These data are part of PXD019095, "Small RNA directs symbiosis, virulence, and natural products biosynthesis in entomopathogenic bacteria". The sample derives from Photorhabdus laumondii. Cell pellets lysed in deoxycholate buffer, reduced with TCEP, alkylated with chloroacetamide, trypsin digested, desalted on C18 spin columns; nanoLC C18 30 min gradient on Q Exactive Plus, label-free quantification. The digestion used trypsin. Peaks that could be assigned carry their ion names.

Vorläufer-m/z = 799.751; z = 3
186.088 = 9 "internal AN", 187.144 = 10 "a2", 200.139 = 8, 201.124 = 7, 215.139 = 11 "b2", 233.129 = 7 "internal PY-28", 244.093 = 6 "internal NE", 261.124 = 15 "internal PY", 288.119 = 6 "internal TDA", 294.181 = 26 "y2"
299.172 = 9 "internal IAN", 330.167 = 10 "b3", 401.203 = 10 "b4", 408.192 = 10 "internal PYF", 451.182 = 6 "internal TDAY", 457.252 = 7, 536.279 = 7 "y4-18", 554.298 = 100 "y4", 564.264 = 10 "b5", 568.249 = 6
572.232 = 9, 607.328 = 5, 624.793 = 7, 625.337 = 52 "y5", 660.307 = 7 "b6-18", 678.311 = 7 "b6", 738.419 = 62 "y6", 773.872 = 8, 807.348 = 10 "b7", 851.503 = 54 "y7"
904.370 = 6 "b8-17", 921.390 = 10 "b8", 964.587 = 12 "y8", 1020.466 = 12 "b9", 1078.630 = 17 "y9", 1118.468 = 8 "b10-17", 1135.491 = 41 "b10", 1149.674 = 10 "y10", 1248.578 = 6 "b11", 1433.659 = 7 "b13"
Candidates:
1. ITDAYNENVDIANLLLAPYFK | confident
Formula: C111H169N25O34
Theoretical neutral mass: 2396.2264 Da
Matched intensity: 91%
Backbone bonds with an ion: 17 of 20
Source protein: 6-phosphogluconate dehydrogenase, decarboxylating (gndA, A0A6L9JIG6)
Residues: 374-394
Taxon: Photorhabdus laumondii
Measured neutral mass: 2396.231 Da
Order not shown by the fragments: I1-T2, P18-Y19, F20-K21